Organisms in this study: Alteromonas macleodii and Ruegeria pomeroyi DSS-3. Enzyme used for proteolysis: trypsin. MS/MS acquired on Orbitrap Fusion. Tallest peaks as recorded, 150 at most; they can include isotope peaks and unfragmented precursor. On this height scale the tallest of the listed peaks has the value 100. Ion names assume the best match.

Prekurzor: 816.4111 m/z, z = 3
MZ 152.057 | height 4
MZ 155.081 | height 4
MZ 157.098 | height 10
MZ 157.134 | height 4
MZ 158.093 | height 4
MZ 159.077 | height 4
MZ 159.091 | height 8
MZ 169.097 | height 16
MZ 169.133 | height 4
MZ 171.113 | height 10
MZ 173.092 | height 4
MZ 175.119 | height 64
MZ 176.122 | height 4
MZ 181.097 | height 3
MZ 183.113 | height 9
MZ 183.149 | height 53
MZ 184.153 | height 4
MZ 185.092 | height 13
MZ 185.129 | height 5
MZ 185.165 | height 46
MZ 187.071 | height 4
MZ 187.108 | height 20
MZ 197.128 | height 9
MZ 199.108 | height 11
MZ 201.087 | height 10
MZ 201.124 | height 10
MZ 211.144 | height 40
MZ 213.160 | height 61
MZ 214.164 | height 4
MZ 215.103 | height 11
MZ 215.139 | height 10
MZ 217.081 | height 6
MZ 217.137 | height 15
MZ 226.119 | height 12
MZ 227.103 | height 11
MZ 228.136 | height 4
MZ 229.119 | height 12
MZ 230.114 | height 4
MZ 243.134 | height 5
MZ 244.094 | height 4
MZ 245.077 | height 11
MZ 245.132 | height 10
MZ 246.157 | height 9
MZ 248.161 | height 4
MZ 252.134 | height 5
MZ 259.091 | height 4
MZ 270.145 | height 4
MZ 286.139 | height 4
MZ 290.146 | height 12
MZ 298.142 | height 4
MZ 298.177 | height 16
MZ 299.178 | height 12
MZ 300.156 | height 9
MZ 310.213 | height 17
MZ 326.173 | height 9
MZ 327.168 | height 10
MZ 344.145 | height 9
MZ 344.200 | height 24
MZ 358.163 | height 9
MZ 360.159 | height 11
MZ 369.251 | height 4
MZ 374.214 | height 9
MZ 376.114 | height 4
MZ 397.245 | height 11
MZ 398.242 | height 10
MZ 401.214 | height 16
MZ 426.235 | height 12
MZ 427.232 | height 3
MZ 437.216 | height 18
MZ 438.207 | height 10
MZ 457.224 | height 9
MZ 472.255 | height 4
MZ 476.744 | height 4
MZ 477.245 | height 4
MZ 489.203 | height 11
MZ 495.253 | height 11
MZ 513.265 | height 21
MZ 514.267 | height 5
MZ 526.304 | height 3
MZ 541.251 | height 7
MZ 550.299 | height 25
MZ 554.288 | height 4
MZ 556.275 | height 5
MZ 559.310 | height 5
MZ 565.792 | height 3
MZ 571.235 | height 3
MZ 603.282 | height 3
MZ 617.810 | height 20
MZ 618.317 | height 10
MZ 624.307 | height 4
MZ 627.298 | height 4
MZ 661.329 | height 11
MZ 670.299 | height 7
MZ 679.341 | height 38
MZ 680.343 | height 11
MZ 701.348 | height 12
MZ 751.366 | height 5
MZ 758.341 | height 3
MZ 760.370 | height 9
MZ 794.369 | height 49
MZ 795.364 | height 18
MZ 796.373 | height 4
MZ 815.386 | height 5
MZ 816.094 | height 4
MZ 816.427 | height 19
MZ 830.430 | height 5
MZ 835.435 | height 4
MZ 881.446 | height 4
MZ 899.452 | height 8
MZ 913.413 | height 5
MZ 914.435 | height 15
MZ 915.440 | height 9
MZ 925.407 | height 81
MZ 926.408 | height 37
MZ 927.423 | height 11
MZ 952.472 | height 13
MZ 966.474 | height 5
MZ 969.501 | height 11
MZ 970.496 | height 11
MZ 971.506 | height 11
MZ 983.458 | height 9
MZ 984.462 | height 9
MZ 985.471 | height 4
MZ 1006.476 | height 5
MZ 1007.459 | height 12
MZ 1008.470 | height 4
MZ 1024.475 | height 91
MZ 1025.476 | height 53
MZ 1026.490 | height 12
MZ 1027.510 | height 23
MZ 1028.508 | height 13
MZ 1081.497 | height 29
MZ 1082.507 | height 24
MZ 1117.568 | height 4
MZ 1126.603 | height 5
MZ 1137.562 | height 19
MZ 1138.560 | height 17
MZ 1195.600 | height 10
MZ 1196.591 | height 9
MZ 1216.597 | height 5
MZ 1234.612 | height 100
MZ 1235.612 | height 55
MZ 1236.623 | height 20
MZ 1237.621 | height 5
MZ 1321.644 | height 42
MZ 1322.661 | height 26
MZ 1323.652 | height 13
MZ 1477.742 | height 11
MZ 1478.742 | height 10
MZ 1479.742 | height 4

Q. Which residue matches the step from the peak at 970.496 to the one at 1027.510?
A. The observed gap, 57.014, agrees with the residue mass of glycine (G), 57.021.

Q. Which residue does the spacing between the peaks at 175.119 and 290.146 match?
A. Measured gap 115.027 versus residue mass 115.027: a match to aspartate (D).

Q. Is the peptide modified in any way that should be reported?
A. Modifications to report: none.

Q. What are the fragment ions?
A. 155.08 internal-TA-H2O, 157.10 internal-GV, 158.09 y1-NH3, 169.10 internal-VS-H2O, 171.11 internal-PT-CO, 173.09 internal-TA, 175.12 y1, 176.12 y1 iso1, 181.10 internal-PT-H2O, 183.15 internal-PI-CO, 184.15 internal-PI-CO iso1, 185.09 internal-SP, 185.17 a2, 187.11 internal-VS, 199.11 internal-PT, 201.12 internal-LD-CO, 211.14 internal-PI, 213.16 b2, 214.16 b2 iso1, 215.14 internal-EL-CO, 217.08 internal-DE-CO, 217.14 internal-LM-CO, 227.10 internal-EP, 228.14 internal-AGV, 229.12 internal-LD, 230.11 internal-TAG, 243.13 internal-EL, 245.08 internal-DE, 245.13 internal-LM, 252.13 internal-PTA-H2O, 270.15 internal-PTA, 290.15 y2, 298.18 internal-SPI, 310.21 internal-PIV, 327.17 internal-PTAG, 344.20 b3, 358.16 internal-LDE, 360.16 internal-MLD, 376.11 internal-MDE, 397.25 internal-VSPI, 426.24 internal-PTAGV, 437.22 y3, 489.20 internal-MLDE, 513.27 internal-PTAGVS, 514.27 internal-PTAGVS iso1, 550.30 y4, 617.81 y10^2+, 618.32 y10^2+ iso1, 661.33 y11^2+, 679.34 y5, 680.34 y5 iso1, 701.35 b6, 794.37 y6, 881.45 b8-H2O, 899.45 b8, 925.41 y7, 926.41 y7 iso1, 952.47 b9-H2O, 970.50 b9, 971.51 b9 iso1, 1006.48 y8-H2O, 1007.46 y8-NH3, 1008.47 y8-NH3 iso1, 1024.48 y8, 1025.48 y8 iso1, 1027.51 b10, 1028.51 b10 iso1, 1137.56 y9, 1138.56 y9 iso1, 1195.60 b12-H2O, 1216.60 y10-H2O, 1234.61 y10, 1235.61 y10 iso1, 1236.62 y10 iso2, 1237.62 y10 iso3, 1321.64 y11, 1477.74 y13, 1478.74 y13 iso1, 1479.74 y13 iso2

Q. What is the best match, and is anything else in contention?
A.
* VLMLDEPTAGVSPIVMDELFDR 0.99

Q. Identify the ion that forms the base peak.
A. Peak m/z 1234.612 -> y10: the last 10 residues (PIVMDELFDR), charge 1+.

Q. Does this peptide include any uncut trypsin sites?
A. The peptide contains none.

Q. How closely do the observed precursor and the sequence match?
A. The m/z calculates to 816.4114, so the error is -0.4 ppm.

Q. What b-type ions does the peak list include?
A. b2, b3, b6, b8, b9 and b10.